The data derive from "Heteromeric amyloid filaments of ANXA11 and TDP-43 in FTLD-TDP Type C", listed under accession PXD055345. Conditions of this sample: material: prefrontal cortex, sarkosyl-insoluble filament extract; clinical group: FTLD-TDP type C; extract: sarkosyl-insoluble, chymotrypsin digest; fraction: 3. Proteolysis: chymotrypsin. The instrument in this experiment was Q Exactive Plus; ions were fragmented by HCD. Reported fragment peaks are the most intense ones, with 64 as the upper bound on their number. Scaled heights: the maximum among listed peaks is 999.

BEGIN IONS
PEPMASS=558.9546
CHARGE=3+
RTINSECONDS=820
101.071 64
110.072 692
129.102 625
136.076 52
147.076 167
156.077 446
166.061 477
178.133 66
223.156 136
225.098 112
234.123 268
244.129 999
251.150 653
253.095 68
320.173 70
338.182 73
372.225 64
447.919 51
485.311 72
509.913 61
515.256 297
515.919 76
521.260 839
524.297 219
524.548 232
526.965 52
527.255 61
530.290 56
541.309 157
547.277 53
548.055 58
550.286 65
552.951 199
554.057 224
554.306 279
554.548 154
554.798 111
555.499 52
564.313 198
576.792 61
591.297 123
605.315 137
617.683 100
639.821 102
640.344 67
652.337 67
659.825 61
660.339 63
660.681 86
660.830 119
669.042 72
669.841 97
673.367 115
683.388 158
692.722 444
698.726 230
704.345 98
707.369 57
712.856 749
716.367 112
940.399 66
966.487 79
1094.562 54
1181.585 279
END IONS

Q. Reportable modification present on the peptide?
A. Yes, the following: carbamidomethylation on C7.

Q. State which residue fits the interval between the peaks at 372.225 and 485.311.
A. The two peaks differ by 113.086; this matches leucine or isoleucine (L/I), residue mass 113.084.

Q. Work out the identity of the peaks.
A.
147.08 → y1 +Q
244.13 → y2 +P
372.23 → y3 +K
485.31 → y4 +I
605.32 → y10 2+
712.86 → y12 2+ +SQ
521.26 → y13 3+ +H
251.15 → b2 +IH
338.18 → b3 +S
716.37 → b12 2+
660.34 → y11-H2O 2+
660.83 → y11-NH3 2+
704.35 → y12-NH3 2+
320.17 → b3-H2O
707.37 → b12-H2O 2+
223.16 → a2
552.95 → parent-H2O 3+
101.07 → immonium Q
110.07 → immonium H

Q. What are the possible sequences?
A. IHSQGVC(+57.02)HRDIKPQ
Match confidence: 98%